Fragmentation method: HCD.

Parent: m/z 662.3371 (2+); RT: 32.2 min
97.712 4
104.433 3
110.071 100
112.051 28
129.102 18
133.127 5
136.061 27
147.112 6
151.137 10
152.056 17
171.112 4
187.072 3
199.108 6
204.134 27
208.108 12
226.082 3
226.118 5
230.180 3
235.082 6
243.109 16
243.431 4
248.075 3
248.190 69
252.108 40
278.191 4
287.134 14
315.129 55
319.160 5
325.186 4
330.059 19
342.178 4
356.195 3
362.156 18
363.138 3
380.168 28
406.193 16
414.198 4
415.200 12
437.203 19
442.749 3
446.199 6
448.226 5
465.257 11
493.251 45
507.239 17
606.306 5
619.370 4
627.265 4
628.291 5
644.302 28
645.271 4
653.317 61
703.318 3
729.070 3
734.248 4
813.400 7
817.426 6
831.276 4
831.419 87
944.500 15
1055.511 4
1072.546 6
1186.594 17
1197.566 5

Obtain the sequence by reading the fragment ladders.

The 2+ precursor ion, m/z 662.3371, has neutral mass 1322.660 Da.

Start at 19.018 (water plus a proton) and follow the y series from the C-terminus:
y1 147.112: +128.094 = K
y2 204.134: +57.022 = G
y3 319.160: +115.026 = D
y4 406.193: +87.033 = S
y5 507.239: +101.046 = T
y6 606.306: +99.067 = V
y8 831.419: +225.113 = perhaps P + Q (order unknown)
y9 944.500: +113.081 = L/I
y10 1072.546: +128.046 = Q
y11 1186.594: +114.048 = N
MH+ - last y ion: 137.07 = H

The b-ion series, read from the N-terminus, with a start of 1.007 (one proton):
b2 252.108: +251.101 = perhaps H + N (order unknown)
b3 380.168: +128.060 = Q
b4 493.251: +113.083 = L/I
b? 817.426: +324.175 = unidentified residues

So far the sequence reads HNQL<225.113>VTSDGK, with masses in place of the unread parts. I and L are not distinguished.

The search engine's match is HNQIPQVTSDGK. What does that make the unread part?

PQ weighs 225.111, for the gap of 225.113.
The peptide's calculated mass is 1322.658 Da.

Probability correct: 99%
Peak identities: 110.071: immonium H, 129.102: y1-18, 147.112: y1, 204.134: y2, 226.118: int PQ, 235.082: b2-17, 243.109: int NQ, 252.108: b2, 319.160: y3, 325.186: int PQV, 362.156: b3-18, 363.138: b3-17, 380.168: b3, 406.193: y4, 465.257: a4, 493.251: b4, 507.239: y5, 606.306: y6, 628.291: int PQVTSD, 813.400: y8-18, 817.426: b7, 831.419: y8, 944.500: y9, 1072.546: y10, 1186.594: y11